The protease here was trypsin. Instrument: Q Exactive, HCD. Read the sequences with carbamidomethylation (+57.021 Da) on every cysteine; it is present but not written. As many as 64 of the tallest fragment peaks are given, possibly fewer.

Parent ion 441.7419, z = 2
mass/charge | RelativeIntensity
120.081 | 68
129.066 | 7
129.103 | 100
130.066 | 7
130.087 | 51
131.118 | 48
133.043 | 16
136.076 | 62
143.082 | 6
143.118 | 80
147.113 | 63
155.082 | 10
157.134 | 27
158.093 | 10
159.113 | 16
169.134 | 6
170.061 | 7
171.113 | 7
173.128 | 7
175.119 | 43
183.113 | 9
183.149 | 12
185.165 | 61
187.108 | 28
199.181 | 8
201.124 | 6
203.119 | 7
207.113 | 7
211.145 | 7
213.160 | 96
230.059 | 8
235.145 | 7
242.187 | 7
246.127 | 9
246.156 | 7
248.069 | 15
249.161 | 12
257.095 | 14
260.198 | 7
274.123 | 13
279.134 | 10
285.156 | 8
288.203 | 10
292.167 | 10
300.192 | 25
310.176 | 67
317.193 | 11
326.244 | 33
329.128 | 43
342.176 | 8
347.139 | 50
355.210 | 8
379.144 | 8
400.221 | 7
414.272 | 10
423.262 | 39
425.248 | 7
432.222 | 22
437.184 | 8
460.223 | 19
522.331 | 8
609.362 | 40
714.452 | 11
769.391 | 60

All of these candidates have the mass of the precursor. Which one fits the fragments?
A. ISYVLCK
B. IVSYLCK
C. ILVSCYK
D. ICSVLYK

D, sequence ICSVLYK. Matched fragment ions of the b and y series: 3 for A, 4 for B, 4 for C and 8 for D.

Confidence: 0.99
Identified fragments: y(1) (147.113) | y(2) (310.176) | y(3) (423.262) | y(4) (522.331) | y(5) (609.362) | y(6) (769.391) | b(2) (274.123) | b(4) (460.223) | y(1)-H2O (129.103) | y(1)-NH3 (130.087) | y(2)-H2O (292.167) | a(2) (246.127) | internal SVL (300.192) | internal CSV-H2O (329.128) | internal CSV (347.139) | imm C(cam) (133.043) | imm Y (136.076)